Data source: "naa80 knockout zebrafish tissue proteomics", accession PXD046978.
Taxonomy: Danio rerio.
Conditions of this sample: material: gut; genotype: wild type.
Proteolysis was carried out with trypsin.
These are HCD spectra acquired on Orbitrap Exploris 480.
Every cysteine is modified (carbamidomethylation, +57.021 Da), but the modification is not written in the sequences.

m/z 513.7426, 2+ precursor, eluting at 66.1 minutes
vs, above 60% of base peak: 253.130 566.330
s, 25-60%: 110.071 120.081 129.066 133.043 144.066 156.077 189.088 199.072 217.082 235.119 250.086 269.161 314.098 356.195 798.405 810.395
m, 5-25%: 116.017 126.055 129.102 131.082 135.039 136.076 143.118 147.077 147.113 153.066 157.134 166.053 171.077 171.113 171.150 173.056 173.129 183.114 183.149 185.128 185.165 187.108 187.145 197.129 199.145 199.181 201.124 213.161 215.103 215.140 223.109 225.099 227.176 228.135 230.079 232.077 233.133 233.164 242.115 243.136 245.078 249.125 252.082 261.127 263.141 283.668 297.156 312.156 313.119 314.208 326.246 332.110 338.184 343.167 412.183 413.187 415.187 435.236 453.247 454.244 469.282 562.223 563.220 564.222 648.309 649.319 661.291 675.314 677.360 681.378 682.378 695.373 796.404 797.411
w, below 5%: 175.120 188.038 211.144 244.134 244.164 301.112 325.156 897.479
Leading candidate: DTDEPLSHI
Assignment confidence: 0.99
PTMs: none
Chemical formula: C43H67N11O18
Bond coverage: 6 of 8
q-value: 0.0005
Protein's organism: Danio rerio
Order not shown by the fragments: D1-T2, H8-I9
What each peak is:
- 566.330: y5
- 189.088: a2
- 110.071: imm. H
- 356.195: y3
- 199.072: b2-H2O
- 217.082: b2
- 810.395: y7
- 314.098: b3-H2O
- 269.161: y2
- 677.360: y6-H2O
- 332.110: b3
- 695.373: y6
- 469.282: y4
- 283.668: y5²⁺
- 435.236: int PLSH
- 338.184: y3-H2O